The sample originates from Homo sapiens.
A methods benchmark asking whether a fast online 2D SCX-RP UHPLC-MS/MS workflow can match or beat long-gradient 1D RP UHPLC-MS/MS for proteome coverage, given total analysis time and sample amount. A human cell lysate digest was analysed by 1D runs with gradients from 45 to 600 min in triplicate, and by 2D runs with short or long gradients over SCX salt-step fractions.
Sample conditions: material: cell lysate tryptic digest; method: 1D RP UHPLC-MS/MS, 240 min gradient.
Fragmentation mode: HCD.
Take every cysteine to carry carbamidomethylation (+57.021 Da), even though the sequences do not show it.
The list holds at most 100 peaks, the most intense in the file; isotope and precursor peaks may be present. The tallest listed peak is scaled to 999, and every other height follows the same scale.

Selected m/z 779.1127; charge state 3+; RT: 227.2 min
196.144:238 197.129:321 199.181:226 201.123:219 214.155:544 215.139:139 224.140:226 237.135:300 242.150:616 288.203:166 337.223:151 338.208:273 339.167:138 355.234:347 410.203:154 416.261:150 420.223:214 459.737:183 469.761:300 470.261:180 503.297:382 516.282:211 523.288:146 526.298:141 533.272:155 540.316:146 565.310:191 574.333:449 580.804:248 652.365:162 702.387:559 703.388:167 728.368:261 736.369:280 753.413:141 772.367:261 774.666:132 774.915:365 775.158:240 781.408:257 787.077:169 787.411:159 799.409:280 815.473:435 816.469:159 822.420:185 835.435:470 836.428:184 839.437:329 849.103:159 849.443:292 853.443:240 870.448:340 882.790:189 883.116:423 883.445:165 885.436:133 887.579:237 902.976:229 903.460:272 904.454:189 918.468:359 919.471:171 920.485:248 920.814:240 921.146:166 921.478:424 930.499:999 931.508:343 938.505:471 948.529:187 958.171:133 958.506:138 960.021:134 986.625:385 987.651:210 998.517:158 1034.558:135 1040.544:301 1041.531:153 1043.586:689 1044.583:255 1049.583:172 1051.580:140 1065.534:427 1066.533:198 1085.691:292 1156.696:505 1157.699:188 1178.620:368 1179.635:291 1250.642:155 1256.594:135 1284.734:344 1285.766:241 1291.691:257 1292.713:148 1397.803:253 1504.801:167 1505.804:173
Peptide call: QINALANNVLQLLDIQASQLR
Reliability: very strong, 99%
Runners-up: none
Chemical formula: C101H175N31O32; Theoretical neutral mass: 2334.3019 Da; Error: +6.1 ppm; Cleavages seen: 13 of 20; Protein: Abl interactor 1 (ABI1, Q8IZP0); Taxon: Homo sapiens; Observed mass: 2334.316 Da
Fragment annotation:
ion	m/z
a2	214.16
b2-H2O	224.14
b2	242.15
y2	288.20
b3-NH3	339.17
int. LQL	355.23
b4-NH3	410.20
y3	416.26
int. QLLD	470.26
y4	503.30
b5-NH3	523.29
b5	540.32
y5	574.33
y6	702.39
y6+i	703.39
y7	815.47
y7+i	816.47
b8-NH3	822.42
b8	839.44
b9-H2O	920.49
b9-NH3	921.48
y8	930.50
y8+i	931.51
b9	938.51
b10-NH3	1034.56
y9	1043.59
y9+i	1044.58
b10	1051.58
y11	1284.73
y12	1397.80